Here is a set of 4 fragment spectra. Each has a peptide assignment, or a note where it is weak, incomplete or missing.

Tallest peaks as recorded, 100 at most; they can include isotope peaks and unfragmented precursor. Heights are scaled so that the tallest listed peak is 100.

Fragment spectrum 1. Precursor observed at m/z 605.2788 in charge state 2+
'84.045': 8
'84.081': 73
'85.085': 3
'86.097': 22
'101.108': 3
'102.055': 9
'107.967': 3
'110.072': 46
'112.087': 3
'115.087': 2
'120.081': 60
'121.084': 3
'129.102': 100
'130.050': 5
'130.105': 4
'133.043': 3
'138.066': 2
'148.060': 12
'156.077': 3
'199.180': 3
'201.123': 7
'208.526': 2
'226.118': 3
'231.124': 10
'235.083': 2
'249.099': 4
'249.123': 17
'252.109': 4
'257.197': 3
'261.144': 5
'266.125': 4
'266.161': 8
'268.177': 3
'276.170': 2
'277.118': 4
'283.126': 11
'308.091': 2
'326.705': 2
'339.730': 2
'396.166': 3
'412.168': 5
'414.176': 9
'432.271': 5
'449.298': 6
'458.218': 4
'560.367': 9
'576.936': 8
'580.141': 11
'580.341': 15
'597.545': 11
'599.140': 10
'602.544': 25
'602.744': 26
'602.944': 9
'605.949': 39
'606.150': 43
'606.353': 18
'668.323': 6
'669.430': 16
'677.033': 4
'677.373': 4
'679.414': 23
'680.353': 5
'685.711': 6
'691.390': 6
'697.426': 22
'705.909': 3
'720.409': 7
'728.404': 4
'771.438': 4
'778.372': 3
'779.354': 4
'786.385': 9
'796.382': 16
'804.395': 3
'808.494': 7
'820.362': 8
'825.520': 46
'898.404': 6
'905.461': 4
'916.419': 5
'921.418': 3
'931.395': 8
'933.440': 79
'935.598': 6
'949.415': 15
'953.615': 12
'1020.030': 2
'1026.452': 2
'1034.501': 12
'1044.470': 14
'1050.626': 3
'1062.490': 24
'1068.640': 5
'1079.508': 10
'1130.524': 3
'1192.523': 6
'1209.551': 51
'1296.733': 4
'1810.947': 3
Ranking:
#1 FEHQQKELE with a sodium ion in place of a proton (+21.982 Da); the site is not settled (confidence 90%)
Peaks accounted for:
y7+: 933.440
Imm-K-NH3: 84.081
Imm-F: 120.081
p+: 1209.551
Imm-H: 110.072
b8+: 1062.490
Imm-L/I: 86.097
a2+: 249.123
y6+: 796.382
b7+: 949.415
y1+: 148.060
a8+: 1034.501
b3+: 414.176
Imm-E: 102.055
Imm-E-H2O: 84.045
b7-H2O+: 931.395
y5+: 668.323
y2+: 261.144
y1-H2O+: 130.050
y3+: 412.168
y7-NH3+: 916.419
y7-H2O++: 458.218
y6-NH3+: 779.354
b2+: 277.118
Imm-K: 101.108
a7+: 921.418
b3-H2O+: 396.166
Imm-F iso1: 121.084
y6-H2O+: 778.372
Imm-K-NH3 iso1: 85.085

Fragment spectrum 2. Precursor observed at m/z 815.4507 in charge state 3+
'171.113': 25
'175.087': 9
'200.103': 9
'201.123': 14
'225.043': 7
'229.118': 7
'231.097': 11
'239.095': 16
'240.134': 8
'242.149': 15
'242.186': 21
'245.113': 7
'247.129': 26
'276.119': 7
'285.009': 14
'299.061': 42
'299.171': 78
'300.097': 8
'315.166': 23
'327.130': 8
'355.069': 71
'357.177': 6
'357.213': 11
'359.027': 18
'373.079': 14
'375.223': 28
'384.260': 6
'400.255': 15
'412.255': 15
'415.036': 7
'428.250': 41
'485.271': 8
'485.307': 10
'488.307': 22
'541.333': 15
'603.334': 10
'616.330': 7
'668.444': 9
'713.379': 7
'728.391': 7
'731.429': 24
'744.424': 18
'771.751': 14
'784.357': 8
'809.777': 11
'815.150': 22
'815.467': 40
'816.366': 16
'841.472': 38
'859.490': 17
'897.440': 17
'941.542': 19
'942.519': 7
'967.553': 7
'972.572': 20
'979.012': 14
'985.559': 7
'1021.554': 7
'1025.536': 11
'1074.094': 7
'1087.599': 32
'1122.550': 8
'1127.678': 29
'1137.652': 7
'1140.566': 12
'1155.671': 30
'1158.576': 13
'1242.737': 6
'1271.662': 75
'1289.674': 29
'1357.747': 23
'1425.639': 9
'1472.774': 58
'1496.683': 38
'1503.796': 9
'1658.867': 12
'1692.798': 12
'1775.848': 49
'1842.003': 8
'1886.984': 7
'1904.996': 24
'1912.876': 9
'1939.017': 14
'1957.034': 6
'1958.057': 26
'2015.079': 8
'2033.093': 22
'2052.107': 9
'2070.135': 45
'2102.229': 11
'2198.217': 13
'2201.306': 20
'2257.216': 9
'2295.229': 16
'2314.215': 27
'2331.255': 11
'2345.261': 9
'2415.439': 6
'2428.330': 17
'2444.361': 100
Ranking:
#1 VAQLKKSADTLW(+15.99)DIQKDLKDL (confidence 90%)
Peaks accounted for:
b3+: 299.171
y10-H2O+: 1271.662
b13+: 1472.774
b18+: 2070.135
y7-H2O+: 841.472
y9+: 1087.599
b11+: 1155.671
a11+: 1127.678
y10+: 1289.674
y3+: 375.223
y2+: 247.129
b2+: 171.113
y16+: 1904.996
y6+: 731.429
b12+: 1357.747
y17+: 2033.093
y4+: 488.307
int LK: 242.186
y8+: 972.572
b9+: 941.542
y7+: 859.490
b20-H2O+: 2295.229
int QL: 242.149
b4+: 412.255
b17-H2O+: 1939.017
b19+: 2198.217
y3-H2O+: 357.213
p-NH3+++: 809.777
y5+: 603.334
int KDLK: 485.307
int AQ: 200.103
b18-H2O+: 2052.107
y19-NH3+: 2257.216
b6+: 668.444
y12+: 1503.796
y20+: 2345.261
int DIQK: 485.271
y17-H2O+: 2015.079
b16+: 1842.003
y2-H2O+: 229.118
b11-H2O+: 1137.652
y16-H2O+: 1886.984
int DIQ: 357.177
b17+: 1957.034
a4+: 384.260

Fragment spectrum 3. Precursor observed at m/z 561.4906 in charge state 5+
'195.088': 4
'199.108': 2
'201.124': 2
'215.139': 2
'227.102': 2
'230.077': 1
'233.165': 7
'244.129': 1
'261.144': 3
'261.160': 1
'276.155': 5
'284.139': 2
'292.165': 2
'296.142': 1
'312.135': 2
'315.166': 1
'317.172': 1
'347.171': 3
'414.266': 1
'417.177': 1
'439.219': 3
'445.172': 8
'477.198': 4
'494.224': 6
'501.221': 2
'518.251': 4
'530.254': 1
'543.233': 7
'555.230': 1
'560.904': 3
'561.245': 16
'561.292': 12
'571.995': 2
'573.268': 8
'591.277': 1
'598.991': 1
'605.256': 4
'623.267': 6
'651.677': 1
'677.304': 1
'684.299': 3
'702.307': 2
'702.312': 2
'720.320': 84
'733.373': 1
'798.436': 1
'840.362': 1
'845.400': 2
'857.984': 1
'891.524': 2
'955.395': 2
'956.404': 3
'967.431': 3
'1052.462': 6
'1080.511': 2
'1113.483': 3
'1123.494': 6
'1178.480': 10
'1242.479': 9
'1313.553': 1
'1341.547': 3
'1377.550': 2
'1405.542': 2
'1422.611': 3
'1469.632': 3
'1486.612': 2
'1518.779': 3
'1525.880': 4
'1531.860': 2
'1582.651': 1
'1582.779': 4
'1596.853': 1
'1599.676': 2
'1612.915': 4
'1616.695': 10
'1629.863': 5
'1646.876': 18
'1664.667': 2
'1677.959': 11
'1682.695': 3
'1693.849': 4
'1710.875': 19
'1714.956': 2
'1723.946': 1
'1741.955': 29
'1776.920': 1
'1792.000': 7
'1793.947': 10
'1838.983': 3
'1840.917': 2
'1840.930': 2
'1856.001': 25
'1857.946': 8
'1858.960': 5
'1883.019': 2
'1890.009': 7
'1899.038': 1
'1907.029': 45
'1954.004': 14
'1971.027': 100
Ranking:
#1 LFKM(+15.99)RAKLFRFASENDLPEW(+31.99)KE (confidence 90%)
Peaks accounted for:
b16+: 1971.027
y5+: 720.320
b16-CH4SO+: 1907.029
b14+: 1741.955
b15+: 1856.001
b16-NH3+: 1954.004
b14-CH4SO+: 1677.959
int PEW(+31.99): 445.172
int PEW(+31.99)K: 573.268
a2+: 233.165
b15-CH4SO+: 1792.000
y3+: 494.224
y4+: 623.267
y2+: 276.155
y3-NH3+: 477.198
b12+: 1525.880
b13+: 1612.915
y4-H2O+: 605.256
int W(+31.99)K: 347.171
b15-NH3+: 1838.983
y4++: 312.135
b7+: 891.524
int PE: 227.102
int PE-CO: 199.108
y5-H2O+: 702.312
b14-H2O+: 1723.946
int ND: 230.077
b2+: 261.160

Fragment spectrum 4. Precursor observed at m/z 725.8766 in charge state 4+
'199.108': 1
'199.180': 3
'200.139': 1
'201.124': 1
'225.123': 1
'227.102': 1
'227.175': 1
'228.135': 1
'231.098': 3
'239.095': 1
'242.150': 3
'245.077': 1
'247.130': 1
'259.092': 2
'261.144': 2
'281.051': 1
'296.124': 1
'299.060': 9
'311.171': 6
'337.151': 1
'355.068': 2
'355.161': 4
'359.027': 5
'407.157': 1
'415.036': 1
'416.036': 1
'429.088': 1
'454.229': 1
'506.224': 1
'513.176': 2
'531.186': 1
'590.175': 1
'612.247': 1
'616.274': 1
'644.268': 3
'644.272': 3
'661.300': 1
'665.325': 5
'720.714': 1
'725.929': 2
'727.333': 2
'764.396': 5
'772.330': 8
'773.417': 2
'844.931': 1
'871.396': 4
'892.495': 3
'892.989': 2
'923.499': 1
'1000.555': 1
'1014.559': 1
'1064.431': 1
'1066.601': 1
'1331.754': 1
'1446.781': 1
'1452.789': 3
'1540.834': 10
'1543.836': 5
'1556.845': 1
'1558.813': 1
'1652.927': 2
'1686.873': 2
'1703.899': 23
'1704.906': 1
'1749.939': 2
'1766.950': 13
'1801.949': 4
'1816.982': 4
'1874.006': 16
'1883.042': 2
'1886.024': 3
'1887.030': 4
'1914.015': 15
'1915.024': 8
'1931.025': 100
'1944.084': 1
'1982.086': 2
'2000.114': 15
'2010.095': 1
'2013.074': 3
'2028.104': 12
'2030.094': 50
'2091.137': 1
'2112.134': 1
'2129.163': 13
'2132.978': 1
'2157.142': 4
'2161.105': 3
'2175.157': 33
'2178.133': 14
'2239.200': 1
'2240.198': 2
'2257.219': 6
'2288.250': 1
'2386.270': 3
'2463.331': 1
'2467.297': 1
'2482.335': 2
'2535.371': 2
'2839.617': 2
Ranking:
#1 IQC(+57.02)P(+15.99)EQVVGGIYGVLNRKRGHVFEE (confidence 40%)
Peaks accounted for:
y17+: 1931.025
y18+: 2030.094
y14+: 1703.899
y16+: 1874.006
y17-NH3+: 1914.015
y19+: 2129.163
y13+: 1540.834
y17-NH3+ iso1: 1915.024
b6+: 772.330
y20+: 2257.219
y15+: 1816.982
b7+: 871.396
y18-NH3+: 2013.074
b5+: 644.272
y21+: 2386.270
b2+: 242.150
y14-NH3+: 1686.873
y2-H2O+: 259.092
y20-H2O+ iso1: 2240.198
b2-NH3+: 225.123
y20-H2O+: 2239.200
int QV: 228.135
a5+: 616.274
int QV-CO: 200.139
y14+ iso1: 1704.906
int QC(+57.02)P(+15.99)E: 531.186
y19-NH3+: 2112.134

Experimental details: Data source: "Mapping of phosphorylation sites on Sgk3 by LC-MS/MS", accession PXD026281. The sample originates from Homo sapiens. Experimental condition: strain: HEK 293T cells (expression host); material: purified recombinant Sgk3 protein; extract: GluC digest. Cleaved with Glu-C. MS instrument: Q Exactive. Fragments with a clear isotope pattern were recalculated as singly charged ions.